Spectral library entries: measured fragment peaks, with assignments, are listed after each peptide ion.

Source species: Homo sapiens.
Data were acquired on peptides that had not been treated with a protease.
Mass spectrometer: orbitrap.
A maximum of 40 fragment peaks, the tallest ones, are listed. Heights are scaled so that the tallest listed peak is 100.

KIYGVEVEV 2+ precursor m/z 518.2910
- 72.0816: 100 immonium V
- 84.0451: 21 immonium E-H2O
- 84.0816: 37 immonium K-NH3
- 86.0971: 41 immonium L/I
- 102.0556: 49 immonium E
- 118.0870: 67 y1+
- 120.0814: 28
- 129.1028: 37
- 136.0761: 20 immonium Y
- 157.1339: 19
- 183.1131: 38
- 183.1495: 8
- 201.1238: 13
- 211.1088: 10
- 213.1218: 9
- 229.1189: 100 y2-H2O+
- 234.1689: 11
- 247.1296: 6 y2+
- 261.1589: 6
- 292.1295: 14
- 320.1598: 6 internal YGV
- 377.2566: 7 a3+
- 395.2299: 7 b7++
- 405.2518: 19 b3+
- 421.2805: 11
- 449.2039: 19 internal YGVE
- 462.2697: 6 b4+
- 465.3232: 17
- 490.3410: 11
- 533.3467: 12 a5+
- 548.2719: 13
- 561.3406: 27 b5+
- 662.3882: 13 a6+
- 672.3802: 8
- 690.3829: 54 b6+
- 761.4568: 19 a7+
- 789.4479: 33 b7+
- 851.4596: 12
- 887.5810: 7
- 918.4941: 7 b8+
Certainty: 99%

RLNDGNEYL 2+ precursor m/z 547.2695
- 84.0430: 4
- 84.0815: 4
- 86.0971: 46 immonium L/I
- 87.0562: 3 immonium N
- 91.0549: 3
- 102.0557: 10 immonium E
- 110.0721: 5
- 119.0498: 5
- 129.1027: 6
- 132.1023: 13 y1+
- 136.0762: 100 immonium Y
- 165.0554: 6
- 182.0818: 9
- 185.1656: 30
- 213.1605: 5
- 213.4440: 5
- 247.1076: 3
- 293.1138: 4 internal EY
- 295.1656: 10 y2+
- 384.2361: 3 b3+
- 400.1872: 6 b7++
- 456.2598: 3
- 499.2633: 13 b4+
- 528.8572: 6
- 556.2885: 9 b5+
- 585.2999: 3
- 637.3342: 3
- 670.3288: 23 b6+
- 700.3242: 4
- 718.3345: 3
- 766.3748: 14
- 771.3761: 26 a7+
- 782.3408: 5 b7-NH3+
- 783.4324: 3
- 799.3723: 66 b7+
- 881.4034: 35
- 912.4729: 5
- 934.4298: 5
- 962.4424: 6 b8+
- 980.4619: 5
Certainty: 99%